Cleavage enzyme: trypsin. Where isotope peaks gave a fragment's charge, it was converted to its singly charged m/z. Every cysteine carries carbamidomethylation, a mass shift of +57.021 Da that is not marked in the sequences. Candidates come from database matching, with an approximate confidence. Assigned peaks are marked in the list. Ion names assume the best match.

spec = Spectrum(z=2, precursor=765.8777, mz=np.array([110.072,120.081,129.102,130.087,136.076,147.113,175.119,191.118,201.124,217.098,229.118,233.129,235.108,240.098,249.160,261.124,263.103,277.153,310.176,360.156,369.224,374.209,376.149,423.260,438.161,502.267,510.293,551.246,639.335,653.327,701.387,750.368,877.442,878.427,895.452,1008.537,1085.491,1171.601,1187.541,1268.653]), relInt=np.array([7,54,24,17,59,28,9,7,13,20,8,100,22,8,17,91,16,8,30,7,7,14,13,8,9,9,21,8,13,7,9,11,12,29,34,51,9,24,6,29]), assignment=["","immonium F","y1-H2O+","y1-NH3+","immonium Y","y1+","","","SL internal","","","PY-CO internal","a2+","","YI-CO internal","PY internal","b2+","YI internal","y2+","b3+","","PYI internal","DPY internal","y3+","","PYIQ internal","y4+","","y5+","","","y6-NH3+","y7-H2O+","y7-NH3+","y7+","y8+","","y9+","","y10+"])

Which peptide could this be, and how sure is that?
FDPYIQQESLYK [very high]

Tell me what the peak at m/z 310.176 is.
The signal at m/z 310.176 corresponds to y2+, namely the last 2 residues (YK), charge 1+.